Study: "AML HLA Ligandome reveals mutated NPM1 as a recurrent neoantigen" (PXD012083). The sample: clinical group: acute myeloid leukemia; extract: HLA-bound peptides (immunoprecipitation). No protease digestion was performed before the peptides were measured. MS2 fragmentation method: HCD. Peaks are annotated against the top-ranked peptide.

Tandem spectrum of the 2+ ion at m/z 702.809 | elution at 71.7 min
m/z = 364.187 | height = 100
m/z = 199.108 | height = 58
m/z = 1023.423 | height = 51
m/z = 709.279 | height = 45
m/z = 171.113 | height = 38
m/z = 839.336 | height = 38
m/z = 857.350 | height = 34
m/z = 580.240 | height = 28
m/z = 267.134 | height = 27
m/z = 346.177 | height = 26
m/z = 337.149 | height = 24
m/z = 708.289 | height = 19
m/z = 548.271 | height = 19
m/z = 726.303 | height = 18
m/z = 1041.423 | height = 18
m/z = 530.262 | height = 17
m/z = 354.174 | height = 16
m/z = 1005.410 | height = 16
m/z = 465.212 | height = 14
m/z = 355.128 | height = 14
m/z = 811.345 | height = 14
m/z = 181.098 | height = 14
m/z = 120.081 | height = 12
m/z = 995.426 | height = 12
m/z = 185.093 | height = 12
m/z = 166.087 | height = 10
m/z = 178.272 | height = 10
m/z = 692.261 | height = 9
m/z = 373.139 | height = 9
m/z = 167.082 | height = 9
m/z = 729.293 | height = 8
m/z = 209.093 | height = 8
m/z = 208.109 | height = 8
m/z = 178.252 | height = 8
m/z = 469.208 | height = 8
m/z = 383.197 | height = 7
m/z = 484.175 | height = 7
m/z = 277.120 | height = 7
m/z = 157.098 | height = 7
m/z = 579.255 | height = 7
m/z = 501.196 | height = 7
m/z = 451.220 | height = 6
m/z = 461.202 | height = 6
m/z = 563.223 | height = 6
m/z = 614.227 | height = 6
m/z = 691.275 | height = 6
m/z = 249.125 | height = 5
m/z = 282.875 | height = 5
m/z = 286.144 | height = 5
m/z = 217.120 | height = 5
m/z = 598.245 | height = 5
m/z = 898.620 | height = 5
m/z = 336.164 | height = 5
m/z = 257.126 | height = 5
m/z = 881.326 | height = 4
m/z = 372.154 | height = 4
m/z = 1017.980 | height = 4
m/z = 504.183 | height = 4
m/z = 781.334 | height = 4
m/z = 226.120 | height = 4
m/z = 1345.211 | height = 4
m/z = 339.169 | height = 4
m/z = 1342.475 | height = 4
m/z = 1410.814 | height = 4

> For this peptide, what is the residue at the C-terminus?
Phenylalanine (F).

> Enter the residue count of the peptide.
A total of 12 residues.

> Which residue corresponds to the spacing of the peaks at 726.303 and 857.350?
The interval measures 131.047 and matches methionine (M), residue mass 131.040.

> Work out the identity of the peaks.
120.081 = imm(F) | 157.098 = internal-PS-CO | 166.087 = y1 | 167.082 = internal-PS-H2O | 171.113 = internal-PT-CO | 181.098 = internal-PT-H2O | 185.093 = internal-PS | 199.108 = internal-PT | 208.109 = b2-H2O | 209.093 = b2-NH3 | 226.120 = b2 | 249.125 = y2-H2O | 257.126 = internal-QQ | 267.134 = y2 | 336.164 = b3-H2O | 337.149 = b3-NH3 | 346.177 = y3-H2O | 354.174 = b3 | 364.187 = y3 | 372.154 = internal-QQD | 451.220 = y4 | 465.212 = b4-NH3 | 469.208 = internal-PQQD | 501.196 = internal-QQDE | 530.262 = y5-H2O | 548.271 = y5 | 579.255 = b5-H2O | 580.240 = b5-NH3 | 598.245 = internal-PQQDE | 708.289 = b6-H2O | 709.279 = b6-NH3 | 726.303 = b6 | 839.336 = b7-H2O | 857.350 = b7 | 1023.423 = b9-H2O | 1041.423 = b9

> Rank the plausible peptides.
  QPQQDEMPSPTF, 0.99

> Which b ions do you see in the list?
b2, b3, b6, b7 and b9.

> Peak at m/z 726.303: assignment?
The signal at m/z 726.303 corresponds to b6, namely the first 6 residues (QPQQDE), charge 1+.